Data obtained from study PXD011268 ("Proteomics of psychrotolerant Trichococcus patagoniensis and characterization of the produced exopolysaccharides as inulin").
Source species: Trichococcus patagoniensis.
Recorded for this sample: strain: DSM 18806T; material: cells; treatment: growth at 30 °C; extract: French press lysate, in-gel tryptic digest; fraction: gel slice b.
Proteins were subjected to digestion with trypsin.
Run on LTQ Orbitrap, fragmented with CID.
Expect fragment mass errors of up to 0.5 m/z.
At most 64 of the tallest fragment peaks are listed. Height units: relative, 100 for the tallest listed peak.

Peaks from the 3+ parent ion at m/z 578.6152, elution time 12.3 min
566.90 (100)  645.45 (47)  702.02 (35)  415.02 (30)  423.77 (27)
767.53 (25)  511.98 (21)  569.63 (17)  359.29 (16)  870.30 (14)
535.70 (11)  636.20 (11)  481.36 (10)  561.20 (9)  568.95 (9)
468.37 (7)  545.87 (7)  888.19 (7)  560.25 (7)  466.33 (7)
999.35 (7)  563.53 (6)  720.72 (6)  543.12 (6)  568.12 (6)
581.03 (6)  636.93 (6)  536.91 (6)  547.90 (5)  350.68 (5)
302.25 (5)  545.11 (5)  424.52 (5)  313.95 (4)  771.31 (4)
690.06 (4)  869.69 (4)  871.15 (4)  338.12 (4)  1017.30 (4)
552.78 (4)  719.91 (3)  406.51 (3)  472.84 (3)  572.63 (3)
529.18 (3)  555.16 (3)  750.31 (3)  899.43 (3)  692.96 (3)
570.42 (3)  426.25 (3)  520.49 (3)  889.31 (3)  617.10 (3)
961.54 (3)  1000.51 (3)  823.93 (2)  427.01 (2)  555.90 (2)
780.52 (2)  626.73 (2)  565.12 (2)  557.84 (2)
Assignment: EAMLEAKDENHKYR [0.99]
Monoisotopic mass: 1732.8203 Da | Backbone bonds with an ion: 8 of 13 | Protein: Ribonuclease Y (rny, A0A2T5ILG4) | Order taken from the database: L4-E5, A6-K7, D8-E9, N10-H11, Y13-R14
Labelled peaks:
566.90 (100) [?]  645.45 (47) [y_10²⁺ or b_6]  702.02 (35) [y_11²⁺]  415.02 (30) [?]  423.77 (27) [y_6²⁺ or b_11³⁺]
767.53 (25) [y_12²⁺]  511.98 (21) [y_12³⁺]  569.63 (17) [?]  359.29 (16) [y_5²⁺]  870.30 (14) [b_8-H2O]
535.70 (11) [y_13³⁺]  636.20 (11) [?]  481.36 (10) [y_7²⁺]  561.20 (9) [?]  568.95 (9) [?]
468.37 (7) [?]  545.87 (7) [?]  888.19 (7) [?]  560.25 (7) [?]  466.33 (7) [y_3]
999.35 (7) [?]  563.53 (6) [?]  720.72 (6) [?]  543.12 (6) [?]  568.12 (6) [?]
581.03 (6) [y_9²⁺]  636.93 (6) [?]  536.91 (6) [?]  547.90 (5) [?]  350.68 (5) [?]
302.25 (5) [?]  545.11 (5) [?]  424.52 (5) [?]  313.95 (4) [?]  771.31 (4) [?]
690.06 (4) [?]  869.69 (4) [?]  871.15 (4) [b_8-H2O iso1]  338.12 (4) [y_2]  1017.30 (4) [?]
552.78 (4) [?]  719.91 (3) [?]  406.51 (3) [?]  472.84 (3) [?]  572.63 (3) [?]
529.18 (3) [?]  555.16 (3) [?]  750.31 (3) [?]  899.43 (3) [?]  692.96 (3) [?]
570.42 (3) [?]  426.25 (3) [?]  520.49 (3) [?]  889.31 (3) [?]  617.10 (3) [?]
961.54 (3) [y_7]  1000.51 (3) [?]  823.93 (2) [?]  427.01 (2) [?]  555.90 (2) [?]
780.52 (2) [?]  626.73 (2) [?]  565.12 (2) [?]  557.84 (2) [?]